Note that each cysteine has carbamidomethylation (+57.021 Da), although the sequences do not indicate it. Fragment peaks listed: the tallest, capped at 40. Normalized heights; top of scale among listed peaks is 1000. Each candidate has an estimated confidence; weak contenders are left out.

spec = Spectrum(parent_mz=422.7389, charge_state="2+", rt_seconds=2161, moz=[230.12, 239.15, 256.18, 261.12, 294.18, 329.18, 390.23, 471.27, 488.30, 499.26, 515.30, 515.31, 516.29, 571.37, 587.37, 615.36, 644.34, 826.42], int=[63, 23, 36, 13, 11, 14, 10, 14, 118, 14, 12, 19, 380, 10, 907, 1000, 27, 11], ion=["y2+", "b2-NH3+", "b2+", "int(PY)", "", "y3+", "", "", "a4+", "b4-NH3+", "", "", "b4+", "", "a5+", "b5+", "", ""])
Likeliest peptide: VRPYVPN (0.85); alternatively other (0.15)
Modified residues: none; Chemical formula: C39H61N11O10; Cleavages seen: 3 of 6; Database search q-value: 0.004; Termini: one end was not made by the enzyme

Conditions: Peptides were produced with trypsin as the protease. What were the spectra measured on? timsTOF HT.